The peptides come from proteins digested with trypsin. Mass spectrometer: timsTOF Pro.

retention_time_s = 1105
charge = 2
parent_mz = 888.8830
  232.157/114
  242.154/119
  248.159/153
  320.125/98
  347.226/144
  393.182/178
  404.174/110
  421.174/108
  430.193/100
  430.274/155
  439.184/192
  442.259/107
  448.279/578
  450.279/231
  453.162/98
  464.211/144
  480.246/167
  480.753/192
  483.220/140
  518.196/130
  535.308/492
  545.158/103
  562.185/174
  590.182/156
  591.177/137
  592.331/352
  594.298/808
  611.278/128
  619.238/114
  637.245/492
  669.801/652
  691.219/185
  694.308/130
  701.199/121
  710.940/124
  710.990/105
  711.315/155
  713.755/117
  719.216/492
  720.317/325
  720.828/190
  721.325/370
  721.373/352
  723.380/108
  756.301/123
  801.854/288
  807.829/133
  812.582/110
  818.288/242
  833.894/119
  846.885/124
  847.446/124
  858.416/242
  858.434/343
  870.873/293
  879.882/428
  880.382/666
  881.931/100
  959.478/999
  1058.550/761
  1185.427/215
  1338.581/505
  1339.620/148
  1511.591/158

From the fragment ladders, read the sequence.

Precursor record: m/z 888.8830 | charge 2+ | neutral mass 1775.751 Da.

y ladder (C-terminus first), start = water + proton (19.018):
y2 248.159: +229.141 = possibly K + T
y3 347.226: +99.067 = V
y4 448.279: +101.053 = T
y5 535.308: +87.029 = S
y6 592.331: +57.023 = G
y7 721.373: +129.042 = E
y8 858.434: +137.061 = H
y9 959.478: +101.044 = T
y10 1058.550: +99.072 = V
y? 1338.581: +280.031 = unidentified residues
Last y ion to whole peptide (MH+): 438.18 = unidentified residues

b ions, from the N-terminus, starting at a proton (1.007):
b? 439.184: +438.177 = unidentified residues
b? 590.182: +150.998 = C(+47.98)
b? 719.216: +129.034 = E
b? 818.288: +99.072 = V
b? 1185.427: +367.139 = unidentified residues

These steps get as far as (438.177 Da)C[+47.9847]EVTHEGSTV(229.141 Da), leaving the gaps open.

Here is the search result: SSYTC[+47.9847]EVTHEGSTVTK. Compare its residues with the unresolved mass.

- SSYT: calculated 438.175, observed 438.177
- TK: calculated 229.143, observed 229.141
The peptide's calculated mass is 1775.752 Da.

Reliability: fairly confident, 90%
Annotation: {"y2": 248.159, "b3-H2O": 320.125, "y3": 347.226, "b4-H2O": 421.174, "y4-H2O": 430.274, "b4": 439.184, "y4": 448.279, "y9 2+": 480.246, "y5": 535.308, "YTC[+47.9847]E internal": 545.158, "a5": 562.185, "b5": 590.182, "y6": 592.331, "y11 2+": 594.298, "y12 2+": 669.801, "b6-H2O": 701.199, "y13-H2O 2+": 711.315, "b6": 719.216, "y13 2+": 720.317, "y7": 721.373, "b14-H2O 2+": 756.301, "y14 2+": 801.854, "b7": 818.288, "y8": 858.434, "prec-H2O 2+": 879.882, "prec-NH3 2+": 880.382, "y9": 959.478, "y10": 1058.550, "b10": 1185.427, "y12": 1338.581, "b14-H2O": 1511.591}